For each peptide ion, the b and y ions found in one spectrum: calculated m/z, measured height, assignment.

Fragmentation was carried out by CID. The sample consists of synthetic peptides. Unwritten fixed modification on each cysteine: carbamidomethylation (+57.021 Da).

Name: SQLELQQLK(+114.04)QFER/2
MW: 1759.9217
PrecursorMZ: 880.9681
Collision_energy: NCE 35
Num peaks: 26
304.162 10 y2
329.182 10 b3
451.230 35 y3
458.225 16 b4
571.309 18 b5
579.289 83 y4
595.817 11 y8²⁺
652.359 10 y9²⁺
699.367 18 b6
716.881 12 y10²⁺
773.423 48 y11²⁺
793.912 4 b12²⁺
821.426 100 y5
827.426 19 b7
837.452 6 y12²⁺
934.510 65 y6
940.510 31 b8
1062.569 82 y7
1182.648 39 b9
1190.628 83 y8
1303.712 46 y9
1310.706 17 b10
1432.754 17 y10
1457.775 11 b11
1545.838 8 y11
1586.817 17 b12

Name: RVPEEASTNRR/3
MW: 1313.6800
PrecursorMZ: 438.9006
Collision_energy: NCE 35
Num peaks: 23
166.114 1 y2²⁺
175.119 12 y1
223.135 1 y3²⁺
241.640 2 b4²⁺
256.177 6 b2
273.659 4 y4²⁺
317.175 7 y5²⁺
331.220 2 y2
341.680 3 b6²⁺
353.230 100 b3
385.196 6 b7²⁺
417.215 28 y7²⁺
445.263 2 y3
482.272 36 b4
530.263 32 y9²⁺
546.311 2 y4
570.791 11 b10²⁺
579.797 41 y10²⁺
611.315 52 b5
633.343 1 y5
682.352 4 b6
769.384 1 b7
833.422 1 y7

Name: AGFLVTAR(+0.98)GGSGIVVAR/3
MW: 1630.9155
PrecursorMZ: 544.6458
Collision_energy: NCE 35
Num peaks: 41
173.116 2 y3²⁺
175.119 9 y1
222.650 4 y4²⁺
246.156 7 y2
276.134 5 b3
279.192 11 y5²⁺
307.703 2 y6²⁺
345.224 22 y3
351.219 3 y7²⁺
379.730 1 y8²⁺
389.218 15 b4
408.240 8 y9²⁺
409.232 5 b8²⁺
437.743 8 b9²⁺
444.293 55 y4
466.253 20 b10²⁺
486.783 20 y10²⁺
488.287 72 b5
509.769 9 b11²⁺
522.301 100 y11²⁺
538.280 96 b12²⁺
557.377 9 y5
572.825 76 y12²⁺
589.334 10 b6
594.822 33 b13²⁺
614.398 13 y6
622.359 27 y13²⁺
644.356 57 b14²⁺
660.372 16 b7
678.902 10 y14²⁺
693.891 23 b15²⁺
701.430 30 y7
729.409 8 b16²⁺
758.452 2 y8
780.946 1 y16²⁺
815.473 3 y9
817.457 8 b8
874.478 2 b9
1018.532 4 b11
1075.553 5 b12
1188.637 2 b13

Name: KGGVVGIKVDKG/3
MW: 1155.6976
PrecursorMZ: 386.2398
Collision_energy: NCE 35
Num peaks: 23
204.134 7 y2
209.618 1 y4²⁺
273.666 8 y5²⁺
319.161 3 y3
330.208 2 y6²⁺
342.214 7 b4
358.719 5 y7²⁺
370.245 1 b8²⁺
408.253 9 y8²⁺
418.230 14 y4
419.779 1 b9²⁺
441.282 4 b5
457.787 2 y9²⁺
477.293 14 b10²⁺
486.298 13 y10²⁺
498.303 8 b6
514.809 100 y11²⁺
541.340 3 b11²⁺
546.325 10 y5
611.388 8 b7
659.409 2 y6
716.430 9 y7
815.499 2 y8

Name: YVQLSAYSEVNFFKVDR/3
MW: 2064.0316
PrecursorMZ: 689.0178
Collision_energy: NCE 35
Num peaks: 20
263.139 8 b2
391.198 13 b3
406.227 1 y6²⁺
463.248 1 y7²⁺
504.282 6 b4
512.782 2 y8²⁺
577.304 3 y9²⁺
591.314 4 b5
620.820 6 y10²⁺
662.351 3 b6
664.378 2 y5
702.351 21 y11²⁺
737.870 25 y12²⁺
781.386 59 y13²⁺
811.446 1 y6
825.414 2 b7
837.928 49 y14²⁺
838.920 12 b14²⁺
901.957 100 y15²⁺
951.491 4 y16²⁺

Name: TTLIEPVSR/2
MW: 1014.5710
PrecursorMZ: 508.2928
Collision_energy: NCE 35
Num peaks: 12
175.119 8 y1
203.103 19 b2
262.151 2 y2
316.187 21 b3
407.245 53 y7²⁺
429.271 37 b4
458.272 64 y4
558.313 24 b5
587.315 100 y5
700.399 74 y6
754.435 2 b7
813.483 62 y7